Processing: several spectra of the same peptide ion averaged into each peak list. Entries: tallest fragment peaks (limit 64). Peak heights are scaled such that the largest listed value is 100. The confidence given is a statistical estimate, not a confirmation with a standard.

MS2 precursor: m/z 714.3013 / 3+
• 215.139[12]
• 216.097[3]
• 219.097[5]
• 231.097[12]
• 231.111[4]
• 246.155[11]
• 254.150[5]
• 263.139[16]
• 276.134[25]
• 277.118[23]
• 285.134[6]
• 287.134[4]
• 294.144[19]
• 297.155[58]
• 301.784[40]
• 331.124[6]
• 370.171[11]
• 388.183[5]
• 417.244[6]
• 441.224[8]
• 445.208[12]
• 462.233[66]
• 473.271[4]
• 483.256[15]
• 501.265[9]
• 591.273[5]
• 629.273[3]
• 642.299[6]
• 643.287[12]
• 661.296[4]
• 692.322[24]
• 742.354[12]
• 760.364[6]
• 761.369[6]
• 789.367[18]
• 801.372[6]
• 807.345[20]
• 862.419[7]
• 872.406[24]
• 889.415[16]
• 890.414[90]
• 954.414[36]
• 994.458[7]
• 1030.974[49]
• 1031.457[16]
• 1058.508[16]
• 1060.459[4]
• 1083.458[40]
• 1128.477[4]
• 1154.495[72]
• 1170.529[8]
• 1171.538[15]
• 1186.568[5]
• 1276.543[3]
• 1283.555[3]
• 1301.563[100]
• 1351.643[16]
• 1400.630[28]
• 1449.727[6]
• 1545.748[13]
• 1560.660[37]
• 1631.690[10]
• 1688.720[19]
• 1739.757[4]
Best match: LTGT[+79.9663]GAC[+57.0215]VFAEFDTESEAR, fair, 75% or LT[+79.9663]GTGAC[+57.0215]VFAEFDTESEAR, speculative, 25%
The doubt is over which residue is modified.
Source protein: 4-diphosphocytidyl-2-C-methyl-D-erythritol kinase (ispE, P62615); Location: 237-255
Ions assigned for the first candidate:
246.155	y2
462.233	y4
591.273	y5
692.322	y6
807.345	y7
954.414	y8
1083.458	y9
1154.495	y10
1301.563	y11
1400.630	y12
1560.660	y13
1631.690	y14
1688.720	y15
215.139	b2
445.208	y4-NH3
287.134	y5-H2O(2+)
1283.555	y11-H2O
254.150	b3-H2O
483.256	b6-H3PO4
643.287	b7-H3PO4
742.354	b8-H3PO4
889.415	b9-H3PO4
231.097	internal-TE
277.118	internal-EF

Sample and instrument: The sample material stems from Escherichia coli. MS2 fragmentation method: HCD.